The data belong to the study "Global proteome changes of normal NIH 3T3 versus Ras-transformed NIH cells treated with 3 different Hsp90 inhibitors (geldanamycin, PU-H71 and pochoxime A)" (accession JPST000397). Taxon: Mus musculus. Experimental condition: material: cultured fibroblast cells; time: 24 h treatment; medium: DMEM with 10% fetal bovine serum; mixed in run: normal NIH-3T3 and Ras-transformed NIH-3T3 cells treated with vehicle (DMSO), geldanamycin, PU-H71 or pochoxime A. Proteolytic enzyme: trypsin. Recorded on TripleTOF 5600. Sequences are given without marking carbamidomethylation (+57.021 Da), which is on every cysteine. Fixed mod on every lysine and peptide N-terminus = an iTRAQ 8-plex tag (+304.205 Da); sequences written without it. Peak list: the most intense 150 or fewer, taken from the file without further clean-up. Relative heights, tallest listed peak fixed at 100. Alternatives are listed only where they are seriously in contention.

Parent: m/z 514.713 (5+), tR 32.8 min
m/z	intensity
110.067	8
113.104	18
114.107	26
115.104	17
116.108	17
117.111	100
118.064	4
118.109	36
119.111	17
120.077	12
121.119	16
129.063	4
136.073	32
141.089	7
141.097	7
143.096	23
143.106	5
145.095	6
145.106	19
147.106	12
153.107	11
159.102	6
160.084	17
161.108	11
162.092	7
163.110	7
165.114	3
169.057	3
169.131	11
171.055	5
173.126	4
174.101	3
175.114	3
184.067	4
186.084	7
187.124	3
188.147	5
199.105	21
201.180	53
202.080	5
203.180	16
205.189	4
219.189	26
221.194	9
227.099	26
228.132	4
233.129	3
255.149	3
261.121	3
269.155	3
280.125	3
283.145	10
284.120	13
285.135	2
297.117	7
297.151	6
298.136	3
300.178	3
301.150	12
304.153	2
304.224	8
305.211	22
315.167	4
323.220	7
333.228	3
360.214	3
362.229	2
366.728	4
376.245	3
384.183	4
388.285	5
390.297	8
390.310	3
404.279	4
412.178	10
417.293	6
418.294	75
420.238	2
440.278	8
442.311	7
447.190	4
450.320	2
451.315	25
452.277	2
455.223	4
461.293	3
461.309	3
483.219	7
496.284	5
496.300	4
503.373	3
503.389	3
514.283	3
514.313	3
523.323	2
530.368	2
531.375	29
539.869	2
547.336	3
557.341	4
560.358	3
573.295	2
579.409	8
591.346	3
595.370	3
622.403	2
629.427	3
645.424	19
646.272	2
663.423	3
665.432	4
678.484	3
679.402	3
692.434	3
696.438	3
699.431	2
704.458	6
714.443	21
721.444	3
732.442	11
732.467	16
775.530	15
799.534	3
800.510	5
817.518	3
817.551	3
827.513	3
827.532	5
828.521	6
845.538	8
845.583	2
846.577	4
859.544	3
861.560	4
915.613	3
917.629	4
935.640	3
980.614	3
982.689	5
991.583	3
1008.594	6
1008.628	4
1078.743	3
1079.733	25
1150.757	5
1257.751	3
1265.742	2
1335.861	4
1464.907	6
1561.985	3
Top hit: LINSLYPEGQAPVKK
Posterior probability: 0.99
Elemental formula: C97[13C]21H197N28[15N]3O31; Calculated monoisotopic mass: 2568.5407 Da; Share of listed intensity explained: 47%; Bond coverage: 13 of 14; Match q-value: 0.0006; Source protein: Transgelin-2 (Tagln2, Q9WVA4); Location: 65-79; Species: Mus musculus
Peaks accounted for: reporter at 113.104, reporter at 114.107, reporter at 115.104, reporter at 116.108, reporter at 117.111, reporter at 118.109, reporter at 119.111, reporter at 121.119, imm. Y at 136.073, tag ion at 305.211, int. INS at 315.167, a1+ at 390.297, int. PEGQ at 412.178, b1+ at 418.294, y2++ at 442.311, y1+ at 451.315, int. PEGQA at 483.219, a2+ at 503.389, b2+ at 531.375, int. PVK at 629.427, b3+ at 645.424, a4+ at 704.458, b4-H2O+ at 714.443, b4+ at 732.467, b5-H2O+ at 827.532, b5-NH3+ at 828.521, b5+ at 845.538, y3+ at 982.689, b6-NH3+ at 991.583, b6+ at 1008.594, y4+ at 1079.733, y5+ at 1150.757, y7+ at 1335.861, y8+ at 1464.907